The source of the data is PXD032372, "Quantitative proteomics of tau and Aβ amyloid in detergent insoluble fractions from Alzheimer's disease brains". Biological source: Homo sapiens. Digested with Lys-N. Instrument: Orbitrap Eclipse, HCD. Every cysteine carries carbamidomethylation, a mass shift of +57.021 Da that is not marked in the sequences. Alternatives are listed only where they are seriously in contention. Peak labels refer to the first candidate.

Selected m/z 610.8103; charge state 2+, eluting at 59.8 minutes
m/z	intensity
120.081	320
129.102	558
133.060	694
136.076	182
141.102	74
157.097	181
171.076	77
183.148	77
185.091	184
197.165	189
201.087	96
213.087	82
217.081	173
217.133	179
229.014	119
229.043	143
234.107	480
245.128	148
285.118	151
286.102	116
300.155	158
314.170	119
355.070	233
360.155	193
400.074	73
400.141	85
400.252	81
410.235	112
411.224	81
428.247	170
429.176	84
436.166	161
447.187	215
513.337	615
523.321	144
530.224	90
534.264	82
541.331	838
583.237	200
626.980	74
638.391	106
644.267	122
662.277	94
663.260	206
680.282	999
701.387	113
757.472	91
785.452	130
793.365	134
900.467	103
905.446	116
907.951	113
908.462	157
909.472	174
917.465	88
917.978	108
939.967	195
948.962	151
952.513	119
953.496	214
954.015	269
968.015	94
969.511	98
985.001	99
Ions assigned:
133.060: y1
234.107: y2
436.166: y4
583.237: y5
680.282: y6
793.365: y7
428.247: b4
541.331: b5
638.391: b6
785.452: b7
900.467: b8
217.081: y2-17
662.277: y6-18
663.260: y6-17
410.235: b4-18
411.224: b4-17
523.321: b5-18
969.511: b9-18
400.252: a4
513.337: a5
201.087: internal-AE
217.133: internal-PF-28
245.128: internal-PF
300.155: internal-VAE
314.170: internal-AEI
360.155: internal-PFN(deam)
447.187: internal-PFN(deam)S
120.081: immonium F
Best hit: KVAEIPFN(deam)STN (prob. 99%)
PTMs: deamidation on N8
Molecular formula: C54H85N13O19
Matched intensity: 58%
Cleavages seen: 7 of 10
Observed mass: 1219.606 Da
Order not fixed by the main ion series: K1-E4